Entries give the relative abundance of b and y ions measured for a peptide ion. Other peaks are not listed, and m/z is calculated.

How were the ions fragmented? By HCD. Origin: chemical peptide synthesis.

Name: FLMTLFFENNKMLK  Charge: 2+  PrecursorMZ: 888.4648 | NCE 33
(147.113,0.25) y1
(260.197,0.08) y2
(261.160,1.00) b2
(493.248,0.30) b4
(585.802,0.09) y9 2+
(747.418,0.12) y6
(876.461,0.37) y7
(1023.529,0.52) y8
(1170.598,0.68) y9
(1283.682,0.32) y10
(1384.729,0.23) y11

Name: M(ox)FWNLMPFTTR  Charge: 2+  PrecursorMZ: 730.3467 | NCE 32
(175.119,0.23) y1
(276.167,0.04) y2
(295.111,0.24) b2
(377.214,0.05) y3
(481.190,0.30) b3
(524.283,0.03) y4
(595.233,0.13) b4
(621.336,1.00) y5
(708.317,0.20) b5
(752.376,0.63) y6
(839.358,0.03) b6
(865.460,0.38) y7
(979.503,0.61) y8
(1165.582,0.49) y9
(1312.651,0.03) y10

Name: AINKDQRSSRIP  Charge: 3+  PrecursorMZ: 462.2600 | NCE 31
(116.071,0.03) y1
(185.128,0.05) b2
(413.730,0.04) b7 2+
(422.243,0.60) y7 2+
(479.757,0.06) y8 2+
(542.293,0.11) b5
(543.804,0.15) y9 2+
(559.320,0.03) y5
(600.826,1.00) y10 2+
(657.368,0.05) y11 2+

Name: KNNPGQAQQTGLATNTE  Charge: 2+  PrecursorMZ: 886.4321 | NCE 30
(148.060,0.20) y1
(249.108,1.00) y2
(357.188,0.78) b3
(363.151,0.46) y3
(464.199,0.30) y4
(639.321,0.44) b6
(654.836,0.31) b13 2+
(705.360,0.26) b14 2+
(710.358,0.67) b7
(838.417,0.60) b8
(966.475,0.39) b9
(1067.523,0.40) b10
(1124.544,0.35) b11
(1237.628,0.80) b12
(1308.666,0.98) b13

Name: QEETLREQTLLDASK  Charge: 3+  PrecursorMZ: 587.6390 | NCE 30
(147.113,0.49) y1
(234.145,0.42) y2
(258.108,0.14) b2
(305.182,0.53) y3
(420.209,0.35) y4
(533.293,0.67) y5
(580.817,0.56) y10 2+
(637.359,0.65) y11 2+
(646.377,0.30) y6
(671.354,0.07) b11 2+
(687.883,0.56) y12 2+
(747.425,0.26) y7
(752.404,1.00) y13 2+
(807.902,0.16) b14 2+
(816.926,0.26) y14 2+
(875.483,0.07) y8

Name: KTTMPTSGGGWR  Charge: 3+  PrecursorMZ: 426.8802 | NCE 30
(175.119,0.16) y1
(209.614,0.05) y3 2+
(230.150,0.06) b2
(238.124,0.07) y4 2+
(266.635,0.04) y5 2+
(310.151,0.04) y6 2+
(330.673,0.05) b6 2+
(331.198,0.07) b3
(361.198,0.13) y2
(409.201,0.10) y8 2+
(418.220,0.31) y3
(462.238,0.63) b4
(475.241,0.56) y4
(532.263,0.98) y5
(559.291,0.04) b5
(619.295,1.00) y6
(660.339,0.07) b6
(720.342,0.17) y7
(817.395,0.05) y8

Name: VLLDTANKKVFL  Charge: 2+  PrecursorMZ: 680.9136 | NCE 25
(132.102,0.07) y1
(213.160,0.78) b2
(279.170,0.62) y2
(326.244,0.17) b3
(441.271,0.17) b4
(492.298,0.15) b9 2+
(518.295,0.20) y9 2+
(541.832,0.68) b10 2+
(574.837,1.00) y10 2+
(615.366,0.91) b11 2+
(631.379,0.35) y11 2+
(748.472,0.09) y6
(819.509,0.14) y7
(920.556,0.19) y8
(983.588,0.31) b9
(1035.583,0.39) y9
(1082.657,0.57) b10
(1148.667,0.32) y10

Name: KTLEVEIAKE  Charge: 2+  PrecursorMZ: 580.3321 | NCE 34
(148.060,0.29) y1
(230.150,0.19) b2
(276.155,1.00) y2
(343.234,0.05) b3
(347.193,0.48) y3
(460.277,0.24) y4
(472.277,0.14) b4
(571.345,0.33) b5
(589.319,0.19) y5
(688.388,0.19) y6
(700.388,0.38) b6
(813.472,0.29) b7
(817.430,0.19) y7
(884.509,0.38) b8
(930.514,0.29) y8
(1031.562,0.29) y9